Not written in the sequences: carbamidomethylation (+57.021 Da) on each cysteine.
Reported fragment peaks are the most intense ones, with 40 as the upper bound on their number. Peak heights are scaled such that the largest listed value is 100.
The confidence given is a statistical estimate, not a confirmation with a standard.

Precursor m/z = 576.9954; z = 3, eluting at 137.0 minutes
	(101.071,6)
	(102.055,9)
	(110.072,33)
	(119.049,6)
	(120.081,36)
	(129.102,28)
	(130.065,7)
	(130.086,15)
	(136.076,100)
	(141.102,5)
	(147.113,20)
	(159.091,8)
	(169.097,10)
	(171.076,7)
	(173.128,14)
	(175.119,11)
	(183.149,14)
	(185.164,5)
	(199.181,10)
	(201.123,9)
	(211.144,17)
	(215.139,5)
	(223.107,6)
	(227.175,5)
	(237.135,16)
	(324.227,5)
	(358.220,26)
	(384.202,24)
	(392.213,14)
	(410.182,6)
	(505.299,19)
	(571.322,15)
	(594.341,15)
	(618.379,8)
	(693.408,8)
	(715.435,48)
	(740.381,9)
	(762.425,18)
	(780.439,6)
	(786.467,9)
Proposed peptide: VHFPLVSYAPLLSASK (99%)
Modifications: none
Molecular formula: C83H129N19O21
Cleavages seen: 11 of 15
Fragment annotation:
Imm-H	110.072
Imm-F	120.081
y1-H2O	129.102
y1-NH3	130.086
Imm-Y	136.076
internal AP-CO	141.102
y1	147.113
internal AP	169.097
internal LS-CO	173.128
internal PL-CO	183.149
internal LL-CO	199.181
internal LS	201.123
internal PL	211.144
internal LL	227.175
b2	237.135
internal PLL	324.227
y7^2	358.220
b3	384.202
y4	392.213
y5	505.299
precursor-NH3^3	571.322
b5	594.341
y6	618.379
b6	693.408
y7	715.435
b7-H2O	762.425
b7	780.439
y8	786.467

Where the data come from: The sample analysed here came from Aedes aegypti aegypti. Conditions of this sample: material: eggshell from mature ovarian follicles; extract: 6 M guanidine hydrochloride extraction, gel band; time: 4 days after blood meal. The proteins underwent trypsin digestion. Source instrument: Q Exactive Plus.